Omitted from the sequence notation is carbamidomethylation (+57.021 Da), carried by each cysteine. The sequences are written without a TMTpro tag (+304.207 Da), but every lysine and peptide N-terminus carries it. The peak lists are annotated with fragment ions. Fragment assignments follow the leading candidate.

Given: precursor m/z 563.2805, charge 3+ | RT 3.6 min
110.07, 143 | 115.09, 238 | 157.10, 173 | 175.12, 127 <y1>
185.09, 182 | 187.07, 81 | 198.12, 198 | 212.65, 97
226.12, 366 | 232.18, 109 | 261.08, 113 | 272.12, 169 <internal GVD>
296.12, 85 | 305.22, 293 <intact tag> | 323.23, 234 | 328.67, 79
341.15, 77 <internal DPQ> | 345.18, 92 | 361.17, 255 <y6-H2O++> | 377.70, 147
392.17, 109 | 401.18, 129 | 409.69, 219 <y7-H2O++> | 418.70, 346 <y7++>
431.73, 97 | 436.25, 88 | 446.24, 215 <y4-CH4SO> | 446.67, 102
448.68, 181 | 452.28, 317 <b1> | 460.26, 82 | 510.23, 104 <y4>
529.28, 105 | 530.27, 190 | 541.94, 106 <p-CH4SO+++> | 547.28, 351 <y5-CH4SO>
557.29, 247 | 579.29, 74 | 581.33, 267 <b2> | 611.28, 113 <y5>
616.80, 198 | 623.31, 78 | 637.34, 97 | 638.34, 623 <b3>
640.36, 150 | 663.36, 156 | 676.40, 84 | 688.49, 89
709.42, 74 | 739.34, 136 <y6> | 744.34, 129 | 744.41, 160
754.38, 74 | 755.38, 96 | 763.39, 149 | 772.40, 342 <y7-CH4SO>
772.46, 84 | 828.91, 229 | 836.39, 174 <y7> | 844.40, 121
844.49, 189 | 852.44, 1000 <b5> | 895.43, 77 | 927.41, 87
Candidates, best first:
- FEGVDPQTTSM(ox)R (near certain)
PTMs: oxidation on M11
Elemental formula: C65[13C]7H115N17[15N]2O25S
Calculated mass: 1686.8208 Da
Mass error: -0.7 ppm
Matched intensity: 46%
From protein: Rab GDP dissociation inhibitor alpha (GDI1, P31150)
Residues: 158-169
Species: Homo sapiens

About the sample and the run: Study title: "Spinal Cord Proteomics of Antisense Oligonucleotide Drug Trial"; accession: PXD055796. The sample analysed here came from Homo sapiens. Sample details: run type: fraction series; material: spinal cord tissue; extract: high-pH reversed-phase peptide fraction; fraction: 57. The proteins were cleaved with trypsin. Precursors were fragmented using HCD; instrument: Orbitrap Astral.